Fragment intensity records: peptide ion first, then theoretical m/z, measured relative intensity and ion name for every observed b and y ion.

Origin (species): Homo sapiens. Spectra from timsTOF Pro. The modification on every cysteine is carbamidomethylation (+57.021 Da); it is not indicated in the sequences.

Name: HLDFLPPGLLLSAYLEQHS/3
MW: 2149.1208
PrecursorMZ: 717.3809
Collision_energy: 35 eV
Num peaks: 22
243.109 401 y2+
366.177 378 b3+
371.167 344 y3+
439.232 526 b8++
495.774 253 b9++
500.210 411 y4+
513.246 545 b4+
552.316 502 b10++
613.294 574 y5+
626.330 999 b5+
652.374 354 b12++
762.906 349 y14++
776.357 315 y6+
819.448 378 y15++
847.394 430 y7+
877.457 440 b8+
934.427 626 y8+
990.541 306 b9+
1047.510 234 y9+
1103.625 277 b10+
1160.595 105 y10+
1427.753 215 y13+

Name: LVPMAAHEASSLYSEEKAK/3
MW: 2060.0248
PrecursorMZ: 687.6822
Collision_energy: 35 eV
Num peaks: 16
427.716 669 y7++
475.287 692 y4+
604.330 453 y5+
691.362 676 y6+
739.860 699 y13++
775.378 415 y14++
810.897 999 y15++
854.425 369 y7+
876.417 377 y16++
924.943 469 y17++
974.478 792 y18++
1054.542 461 y9+
1141.573 530 y10+
1212.611 715 y11+
1341.653 169 y12+
1478.712 161 y13+

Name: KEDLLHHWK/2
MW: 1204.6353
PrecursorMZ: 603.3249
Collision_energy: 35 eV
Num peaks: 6
373.172 999 b3+
607.310 805 y4+
720.394 500 y5+
833.478 449 y6+
873.458 581 b7+
948.505 479 y7+

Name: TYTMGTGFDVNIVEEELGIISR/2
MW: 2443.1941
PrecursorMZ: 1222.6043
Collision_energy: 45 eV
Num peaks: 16
262.151 814 y2+
366.166 596 b3+
375.235 596 y3+
488.319 646 y4+
545.341 319 y5+
554.228 529 b5+
655.276 999 b6+
658.425 243 y6+
787.467 730 y7+
859.365 369 b8+
916.510 453 y8+
974.392 554 b9+
1045.552 764 y9+
1073.461 604 b10+
1144.621 579 y10+
1371.748 529 y12+

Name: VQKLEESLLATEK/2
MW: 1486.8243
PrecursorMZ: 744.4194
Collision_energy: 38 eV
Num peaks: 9
356.229 669 b3+
448.240 677 y4+
469.313 669 b4+
598.356 395 b5+
727.398 999 b6+
761.440 846 y7+
890.483 524 y8+
1019.526 564 y9+
1132.610 274 y10+

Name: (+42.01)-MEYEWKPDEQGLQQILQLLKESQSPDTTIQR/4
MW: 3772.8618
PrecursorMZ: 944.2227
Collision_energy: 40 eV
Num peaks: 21
303.101 809 b2+
415.722 322 y7++
459.238 999 y8++
466.164 537 b3+
595.207 537 b4+
618.357 462 y5+
695.352 883 y12++
733.384 339 y6+
781.286 363 b5+
808.436 859 y14++
830.437 710 y7+
872.465 627 y15++
902.896 818 b14++
917.469 652 y8+
929.007 685 y16++
959.438 850 b15++
985.549 669 y17++
1049.579 710 y18++
1113.608 553 y19++
1132.559 388 y10+
1378.562 165 b10+

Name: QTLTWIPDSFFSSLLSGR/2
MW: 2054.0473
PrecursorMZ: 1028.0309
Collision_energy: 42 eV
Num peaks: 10
319.172 389 y3+
343.198 325 b3+
432.257 418 y4+
444.245 523 b4+
630.325 459 b5+
719.405 337 y7+
743.409 999 b6+
840.461 401 b7+
866.473 418 y8+
1312.653 407 y12+

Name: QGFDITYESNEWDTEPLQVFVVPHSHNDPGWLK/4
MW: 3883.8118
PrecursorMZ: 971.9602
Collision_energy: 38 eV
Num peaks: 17
600.350 999 y5+
644.315 893 y11++
662.314 744 b6+
816.918 956 y14++
825.378 425 b7+
866.452 924 y15++
930.481 850 y16++
954.420 393 b8+
966.479 701 y8+
1035.550 542 y18++
1041.452 478 b9+
1100.071 669 y19++
1150.595 775 y20++
1284.538 414 b11+
1287.623 117 y11+
1301.148 967 y22++
1422.691 850 y24++

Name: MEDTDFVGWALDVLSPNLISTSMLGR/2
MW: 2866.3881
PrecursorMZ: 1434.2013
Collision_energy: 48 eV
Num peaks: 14
345.224 483 y3+
592.192 123 b5+
739.260 539 b6+
751.377 573 y7+
838.329 595 b7+
895.350 999 b8+
1081.430 808 b9+
1152.467 337 b10+
1188.641 797 y11+
1265.551 932 b11+
1275.673 101 y12+
1388.757 797 y13+
1479.646 618 b13+
1592.730 797 b14+

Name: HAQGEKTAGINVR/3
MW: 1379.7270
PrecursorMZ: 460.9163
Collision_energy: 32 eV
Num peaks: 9
274.187 283 y2+
388.230 279 y3+
394.183 97 b4+
501.314 279 y4+
523.226 256 b5+
558.336 999 y5+
629.373 323 y6+
730.421 300 y7+
880.427 513 b9+